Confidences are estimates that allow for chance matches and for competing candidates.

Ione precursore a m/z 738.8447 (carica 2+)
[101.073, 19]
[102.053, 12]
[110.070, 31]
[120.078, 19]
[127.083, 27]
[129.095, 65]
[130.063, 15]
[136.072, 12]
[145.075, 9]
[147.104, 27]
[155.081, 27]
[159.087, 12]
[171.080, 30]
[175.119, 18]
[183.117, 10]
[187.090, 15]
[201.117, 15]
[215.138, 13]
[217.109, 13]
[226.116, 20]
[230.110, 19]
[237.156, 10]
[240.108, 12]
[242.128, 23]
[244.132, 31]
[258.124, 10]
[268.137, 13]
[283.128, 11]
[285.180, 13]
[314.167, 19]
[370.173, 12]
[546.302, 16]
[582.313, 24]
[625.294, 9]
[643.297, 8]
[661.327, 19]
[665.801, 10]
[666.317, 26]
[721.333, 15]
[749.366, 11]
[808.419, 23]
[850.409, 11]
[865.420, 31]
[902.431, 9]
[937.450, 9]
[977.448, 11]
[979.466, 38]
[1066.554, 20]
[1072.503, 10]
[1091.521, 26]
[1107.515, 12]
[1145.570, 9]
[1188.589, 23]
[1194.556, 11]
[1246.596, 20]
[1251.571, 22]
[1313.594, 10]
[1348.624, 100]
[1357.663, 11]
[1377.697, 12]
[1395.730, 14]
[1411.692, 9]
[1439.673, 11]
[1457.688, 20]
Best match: GAPGSQNGFDNSGLR (confidence 99%)
Calculated monoisotopic mass: 1475.6753 Da; Intensity explained: 28%; Backbone bonds with an ion: 9 of 14; Specificity: one end was not made by the enzyme; Order taken from the database: G1-A2, G8-F9, N11-L14
Ion assignments: 120.08 imm(F) | 175.12 y1 | 226.12 b3 | 370.17 b5 | 546.30 y5 | 661.33 y6 | 665.80 y13-H2O++ | 865.42 y8 | 979.47 y9 | 1107.52 y10 | 1194.56 y11 | 1251.57 y12 | 1348.62 y13

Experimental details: Peptides were generated by digestion with trypsin.